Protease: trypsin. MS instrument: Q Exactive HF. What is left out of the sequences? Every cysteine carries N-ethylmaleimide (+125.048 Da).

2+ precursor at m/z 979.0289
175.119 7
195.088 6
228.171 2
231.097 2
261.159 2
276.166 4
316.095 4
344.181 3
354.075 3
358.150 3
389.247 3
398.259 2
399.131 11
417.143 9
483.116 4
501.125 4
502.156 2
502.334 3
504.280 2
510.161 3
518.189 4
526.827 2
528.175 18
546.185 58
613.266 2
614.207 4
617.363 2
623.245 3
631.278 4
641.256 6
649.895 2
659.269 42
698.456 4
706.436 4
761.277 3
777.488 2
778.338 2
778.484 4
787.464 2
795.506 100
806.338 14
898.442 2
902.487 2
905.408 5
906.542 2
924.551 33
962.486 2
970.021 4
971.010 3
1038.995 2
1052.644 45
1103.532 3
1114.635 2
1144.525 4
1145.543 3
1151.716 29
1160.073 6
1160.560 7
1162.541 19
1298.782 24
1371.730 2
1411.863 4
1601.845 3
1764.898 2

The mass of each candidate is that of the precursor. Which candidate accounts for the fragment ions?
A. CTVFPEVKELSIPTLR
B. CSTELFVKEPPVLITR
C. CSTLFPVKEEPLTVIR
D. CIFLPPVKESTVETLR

It is B, CSTELFVKEPPVLITR. Matched fragment ions of the b and y series: 2 for A, 21 for B, 4 for C and 3 for D.

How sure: 99%
Fragment assignments:
| m/z | ion |
|---|---|
| 795.506 | y7 |
| 546.185 | b4 |
| 1052.644 | y9 |
| 659.269 | b5 |
| 924.551 | y8 |
| 1151.716 | y10 |
| 1298.782 | y11 |
| 1162.541 | b9 |
| 528.175 | b4-18 |
| 806.338 | b6 |
| 399.131 | b3-18 |
| 417.143 | b3 |
| 175.119 | y1 |
| 641.256 | b5-18 |
| 905.408 | b7 |
| 1411.863 | y12 |
| 706.436 | y12(2+) |
| 276.166 | y2 |
| 698.456 | y6 |
| 1144.525 | b9-18 |
| 778.484 | y7-17 |
| 518.189 | a4 |
| 316.095 | b2 |
| 631.278 | a5 |
| 970.021 | parent-18(2+) |
| 344.181 | internal TEL |
| 502.334 | y4 |
| 389.247 | y3 |
| 504.280 | internal FVKE |
| 649.895 | y11(2+) |
| 906.542 | y8-18 |
| 778.338 | a6 |
| 526.827 | y9(2+) |
| 261.159 | internal LF |
| 228.171 | internal VK |
| 231.097 | internal TE |